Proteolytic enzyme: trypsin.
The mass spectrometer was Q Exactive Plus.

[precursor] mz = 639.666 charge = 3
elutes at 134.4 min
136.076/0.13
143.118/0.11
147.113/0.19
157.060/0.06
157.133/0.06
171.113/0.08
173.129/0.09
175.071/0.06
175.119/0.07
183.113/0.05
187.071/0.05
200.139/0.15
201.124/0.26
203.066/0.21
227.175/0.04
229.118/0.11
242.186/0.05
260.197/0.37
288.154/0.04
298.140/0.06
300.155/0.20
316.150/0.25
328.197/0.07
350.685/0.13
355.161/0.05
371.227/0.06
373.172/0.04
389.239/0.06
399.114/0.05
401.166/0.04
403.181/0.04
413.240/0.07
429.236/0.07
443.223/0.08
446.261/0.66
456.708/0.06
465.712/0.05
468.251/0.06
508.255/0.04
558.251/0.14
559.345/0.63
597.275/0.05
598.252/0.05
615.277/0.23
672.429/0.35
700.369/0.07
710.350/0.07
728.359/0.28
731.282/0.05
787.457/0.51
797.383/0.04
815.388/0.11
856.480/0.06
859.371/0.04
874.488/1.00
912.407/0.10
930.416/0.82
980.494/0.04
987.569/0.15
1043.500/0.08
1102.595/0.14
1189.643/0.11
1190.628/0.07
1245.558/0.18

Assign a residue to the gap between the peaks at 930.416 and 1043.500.
Difference 113.084, in line with leucine or isoleucine (L/I) (residue mass 113.084).

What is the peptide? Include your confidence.
1. AKQDDGLSDLSDILGELK (prob. 99%)

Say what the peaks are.
mz,ion
147.11,y(1)+ +K
260.20,y(2)+ +L
389.24,y(3)+ +E
446.26,y(4)+ +G
559.35,y(5)+ +L
672.43,y(6)+ +I
787.46,y(7)+ +D
874.49,y(8)+ +S
987.57,y(9)+ +L
1102.60,y(10)+ +D
200.14,b(2)+ +AK
328.20,b(3)+ +Q
443.22,b(4)+ +D
558.25,b(5)+ +D
615.28,b(6)+ +G
728.36,b(7)+ +L
815.39,b(8)+ +S
930.42,b(9)+ +D
465.71,b(9)++
1043.50,b(10)+ +L
1245.56,b(12)+ +SD
242.19,y(2)-H2O+
371.23,y(3)-H2O+
429.24,y(4)-NH3+
856.48,y(8)-H2O+
183.11,b(2)-NH3+
598.25,b(6)-NH3+
710.35,b(7)-H2O+
797.38,b(8)-H2O+
912.41,b(9)-H2O+
456.71,b(9)-H2O++
143.12,internal GL-CO
171.11,internal GL
173.13,internal LS-CO
175.07,internal SD-CO
187.07,internal GE
201.12,internal LS
203.07,internal SD
227.18,internal IL
229.12,internal DL
298.14,internal LSD-H2O
300.16,internal LGE
316.15,internal LSD
373.17,internal DGLS
401.17,internal DDGL
403.18,internal SDLS
413.24,internal ILGE

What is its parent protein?
SNAP25 homologous protein SNAP33 (SNAP33, Q9S7P9), residues 239 to 256; number of other genes with the same peptide: 1.

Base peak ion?
The ion y(8)+ gives the peak at m/z 874.488; it corresponds to the last 8 residues (SDILGELK), charge 1+.